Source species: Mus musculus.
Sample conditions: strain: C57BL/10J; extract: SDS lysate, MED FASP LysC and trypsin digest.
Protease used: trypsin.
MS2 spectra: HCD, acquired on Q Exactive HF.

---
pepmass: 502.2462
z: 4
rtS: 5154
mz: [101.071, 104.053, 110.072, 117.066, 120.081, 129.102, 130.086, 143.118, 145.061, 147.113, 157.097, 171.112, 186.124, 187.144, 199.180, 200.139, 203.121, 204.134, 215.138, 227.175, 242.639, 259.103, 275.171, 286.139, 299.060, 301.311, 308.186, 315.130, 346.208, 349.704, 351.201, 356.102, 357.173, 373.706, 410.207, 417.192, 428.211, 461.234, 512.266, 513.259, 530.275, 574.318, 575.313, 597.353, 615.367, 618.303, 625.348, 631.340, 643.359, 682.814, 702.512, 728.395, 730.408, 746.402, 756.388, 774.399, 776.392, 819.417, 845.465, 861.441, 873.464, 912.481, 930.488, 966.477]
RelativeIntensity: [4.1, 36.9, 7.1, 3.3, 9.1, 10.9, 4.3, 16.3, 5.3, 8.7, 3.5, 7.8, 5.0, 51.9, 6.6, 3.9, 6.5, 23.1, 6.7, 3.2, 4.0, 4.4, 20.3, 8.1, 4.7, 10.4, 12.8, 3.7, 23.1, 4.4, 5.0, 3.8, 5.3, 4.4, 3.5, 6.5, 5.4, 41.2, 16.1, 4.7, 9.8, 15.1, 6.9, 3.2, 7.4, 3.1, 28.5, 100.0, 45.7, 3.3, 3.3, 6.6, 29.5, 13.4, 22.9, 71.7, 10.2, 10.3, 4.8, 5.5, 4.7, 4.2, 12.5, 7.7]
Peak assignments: y1 at 147.113 | y2 at 204.134 | y3 at 351.201 | y7 at 819.417 | y7^2+ at 410.207 | y8 at 966.477 | b2 at 215.138 | y1-H2O at 129.102 | y1-NH3 at 130.086 | y2-H2O at 186.124 | a2 at 187.144 | Imm-H at 110.072 | Imm-F at 120.081
Leading candidate: TLSGNIDCHVFPFSHFGK (90%)
Molecular formula: C92H132N24O25S | Monoisotopic mass: 2004.9516 Da | Error: +2.0 ppm | Explained intensity: 18% | Bonds covered: 6 of 17 | Source protein: Palmitoyl thioesterase CPT1C (Cpt1c, Q8BGD5) | Residues: 535-552 | Measured neutral mass: 2004.956 Da
Likely also present: EMRILMVGLDAAGK (3+, m/z 501.94): y3 at 275.171 | y4 at 346.208 | b3 at 417.192 | y5 at 461.234 | b4 at 530.275 | y6 at 574.318 | y7 at 631.340 | b5 at 643.359 | y8 at 730.408 | b6 at 774.399 | y9 at 861.441 | b7 at 873.464 | b8 at 930.488